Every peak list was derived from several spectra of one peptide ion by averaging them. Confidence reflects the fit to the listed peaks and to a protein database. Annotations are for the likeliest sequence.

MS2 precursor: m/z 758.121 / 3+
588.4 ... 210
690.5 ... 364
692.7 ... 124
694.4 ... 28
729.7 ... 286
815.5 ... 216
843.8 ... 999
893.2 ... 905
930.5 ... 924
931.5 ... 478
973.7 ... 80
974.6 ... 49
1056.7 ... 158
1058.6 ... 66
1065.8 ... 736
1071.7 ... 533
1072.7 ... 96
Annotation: y5+ = 690.5 | y8+ +LGL = 973.7 | y11++ +DK[iTRAQ4plex]P = 729.7 | y13++ +EV = 843.8 | y14++ +V = 893.2 | b6+ = 815.5 | b7+ +D = 930.5 | b7+ iso1 = 931.5 | y8+ iso1 = 974.6
Candidate: [iTRAQ4plex]-TIEVEVDK[iTRAQ4plex]PLGLTLGQK[iTRAQ4plex] (confidence 0.90)
Mods: an iTRAQ 4-plex tag on the N-terminus, an iTRAQ 4-plex tag on K8 and an iTRAQ 4-plex tag on K17
Monoisotopic mass: 2271.3415 Da
Explained intensity: 69%
Bond coverage: 6 of 16
Residues the ladder does not order: T1-E3, E5-V6, K8-P9, L10-L12, T13-K17

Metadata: Source organism: Arabidopsis thaliana. The fragmentation method was CID. Fragment masses are of low resolution, good to about 0.5 m/z.